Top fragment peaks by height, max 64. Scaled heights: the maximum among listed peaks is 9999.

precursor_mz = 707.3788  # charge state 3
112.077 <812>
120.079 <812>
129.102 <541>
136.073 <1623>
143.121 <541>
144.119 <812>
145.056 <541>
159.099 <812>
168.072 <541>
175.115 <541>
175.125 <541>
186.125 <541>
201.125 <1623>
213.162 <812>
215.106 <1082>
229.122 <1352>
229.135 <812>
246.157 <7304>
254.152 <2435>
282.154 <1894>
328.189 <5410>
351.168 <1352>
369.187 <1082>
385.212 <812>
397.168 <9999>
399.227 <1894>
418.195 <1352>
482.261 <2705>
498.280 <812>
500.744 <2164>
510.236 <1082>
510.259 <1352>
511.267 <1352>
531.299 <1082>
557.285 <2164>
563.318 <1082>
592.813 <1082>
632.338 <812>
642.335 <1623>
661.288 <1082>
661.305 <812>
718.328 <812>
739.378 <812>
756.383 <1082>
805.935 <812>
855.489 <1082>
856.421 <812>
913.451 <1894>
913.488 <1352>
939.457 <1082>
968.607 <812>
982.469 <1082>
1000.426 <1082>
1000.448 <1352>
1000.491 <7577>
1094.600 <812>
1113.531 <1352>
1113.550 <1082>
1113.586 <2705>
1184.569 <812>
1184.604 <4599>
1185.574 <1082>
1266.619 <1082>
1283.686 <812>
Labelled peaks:
y1	175.115
int. LS	201.125
int. LV	213.162
int. VD	215.106
int. LD	229.122
y2-NH3	229.135
y2	246.157
a3	254.152
b3	282.154
int. DLV	328.189
y7^2+	385.212
b4	397.168
int. GLDL	399.227
y4	418.195
a5	482.261
y10^2+	500.744
b5	510.259
y5	531.299
y11^2+	557.285
y12^2+	592.813
y6	632.338
y13^2+	642.335
y15^2+	756.383
y16^2+	805.935
y8	856.421
y9	913.451
y10-H2O	982.469
y10	1000.491
y11	1113.550
y12	1184.604
y13-NH3	1266.619
y13	1283.686
Rank 1: (-17.03)-QGLDLVDLVALSGSHTIGDAR - secure
Modified residues: cyclisation to pyroglutamate on the N-terminus
Calculated mass: 2119.0909 Da
Matched intensity: 69%
Backbone bonds with an ion: 16 of 20
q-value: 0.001
Neutral mass: 2119.115 Da
Order not fixed by the main ion series: Q1-L3, D7-L8, G18-D19

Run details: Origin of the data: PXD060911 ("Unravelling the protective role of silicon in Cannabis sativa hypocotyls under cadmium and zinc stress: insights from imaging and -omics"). The sample under study is from Cannabis sativa. Recorded for this sample: material: hypocotyl; treatment: control. For digestion, trypsin was used. Note that the data were acquired on TripleTOF 6600 with CID fragmentation.